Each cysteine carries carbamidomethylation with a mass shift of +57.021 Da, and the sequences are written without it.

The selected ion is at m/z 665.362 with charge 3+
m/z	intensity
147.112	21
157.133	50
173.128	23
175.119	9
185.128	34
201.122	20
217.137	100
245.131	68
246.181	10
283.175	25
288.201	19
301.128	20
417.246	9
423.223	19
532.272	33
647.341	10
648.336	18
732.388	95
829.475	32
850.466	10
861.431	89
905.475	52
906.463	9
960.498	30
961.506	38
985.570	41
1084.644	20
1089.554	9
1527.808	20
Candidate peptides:
- IAPGKPVEIEVESLDELR (99%)
Theoretical neutral mass: 1993.0732 Da
Explained intensity: 55%
Cleavages seen: 10 of 17
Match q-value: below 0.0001
Protein match: Probable nicotinate-nucleotide pyrophosphorylase [carboxylating] (nadC, Q88PR1)
Protein positions: 190-207
Measured neutral mass: 1993.064 Da
Residues whose order the peaks leave open: I1-A2, P3-K5, P6-I9, S13-L14
Assignments:
y_6 732.388
y_7 861.431
y_16++ 905.475
a_2 157.133
b_2 185.128
y_4 532.272
y_8 960.498
internal PGK 283.175
internal SL-CO 173.128
internal SL 201.122
y_13 1527.808
y_2 288.201
y_3 417.246
y_9 1089.554
y_1 175.119

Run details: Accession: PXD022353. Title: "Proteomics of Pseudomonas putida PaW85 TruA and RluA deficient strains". Sampled organism(s): Pseudomonas putida KT2440. Sample details: strain: PaW85 (KT2440 isogenic); material: whole cells; genotype: rluA deletion; medium: M9 glucose + casamino acids; time: mid-log phase. The peptides result from digestion with trypsin. Instrument | LTQ Orbitrap XL.